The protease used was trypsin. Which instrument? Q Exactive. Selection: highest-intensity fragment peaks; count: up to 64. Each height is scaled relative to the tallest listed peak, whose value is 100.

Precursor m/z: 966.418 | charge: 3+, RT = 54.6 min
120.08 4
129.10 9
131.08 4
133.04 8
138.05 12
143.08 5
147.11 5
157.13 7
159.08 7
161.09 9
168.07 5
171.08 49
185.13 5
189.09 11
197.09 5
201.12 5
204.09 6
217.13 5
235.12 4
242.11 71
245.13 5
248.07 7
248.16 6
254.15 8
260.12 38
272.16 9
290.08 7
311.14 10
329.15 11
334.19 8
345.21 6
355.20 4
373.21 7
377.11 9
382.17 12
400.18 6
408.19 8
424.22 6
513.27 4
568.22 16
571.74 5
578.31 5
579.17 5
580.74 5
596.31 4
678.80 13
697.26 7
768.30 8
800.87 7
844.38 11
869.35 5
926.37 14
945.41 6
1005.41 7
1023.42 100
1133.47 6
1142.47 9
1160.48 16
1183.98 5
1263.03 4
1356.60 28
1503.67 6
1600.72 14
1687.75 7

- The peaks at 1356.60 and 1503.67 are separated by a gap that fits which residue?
  The step is 147.07; phenylalanine (F) has residue mass 147.07 and matches it.

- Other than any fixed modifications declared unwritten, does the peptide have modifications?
  Yes, as follows: carbamidomethylation on C9, carbamidomethylation on C24 and carbamidomethylation on C25.

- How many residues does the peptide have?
  A total of 27 residues.

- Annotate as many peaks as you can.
  m/z 120.08: imm F
m/z 129.10: y(1)-H2O
m/z 131.08: int. SA-CO
m/z 133.04: imm C(cam)
m/z 147.11: y(1)
m/z 157.13: int. AL-CO
m/z 159.08: int. SA
m/z 161.09: a(2)
m/z 171.08: b(2)-H2O
m/z 185.13: int. AL
m/z 189.09: b(2)
m/z 201.12: int. LS
m/z 217.13: int. PF-CO
m/z 235.12: int. HP
m/z 242.11: b(3)-H2O
m/z 245.13: int. PF
m/z 248.07: int. SC[Carbamidomethyl]
m/z 248.16: y(2)
m/z 254.15: int. SAL-H2O
m/z 260.12: b(3)
m/z 272.16: int. SAL
m/z 334.19: int. PVH
m/z 345.21: a(4)
m/z 355.20: b(4)-H2O
m/z 373.21: b(4)
m/z 377.11: int. SC[Carbamidomethyl]E
m/z 408.19: y(3)
m/z 513.27: b(6)-H2O
m/z 568.22: y(4)
m/z 571.74: y(10)-H2O^2
m/z 578.31: int. PFPVH
m/z 580.74: y(10)^2
m/z 678.80: y(12)^2
m/z 697.26: y(5)
m/z 768.30: y(6)
m/z 800.87: y(14)^2
m/z 844.38: y(15)^2
m/z 869.35: y(7)
m/z 926.37: y(8)
m/z 945.41: y(17)^2
m/z 1005.41: y(9)-H2O
m/z 1023.42: y(9)
m/z 1133.47: y(20)^2
m/z 1142.47: y(10)-H2O
m/z 1160.48: y(10)
m/z 1183.98: y(21)^2
m/z 1263.03: y(23)^2
m/z 1356.60: y(12)
m/z 1503.67: y(13)
m/z 1600.72: y(14)
m/z 1687.75: y(15)

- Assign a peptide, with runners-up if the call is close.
  - TSALSATSC[Carbamidomethyl]ESDSPFPVHPGTAEC[Carbamidomethyl]C[Carbamidomethyl]TK	firm, 99%

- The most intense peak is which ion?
  The peak at m/z 1023.42 is y(9): the last 9 residues (PGTAECCTK), charge 1+.

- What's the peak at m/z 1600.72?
  What appears at m/z 1600.72 is y(14), namely the last 14 residues (PFPVHPGTAECCTK), charge 1+.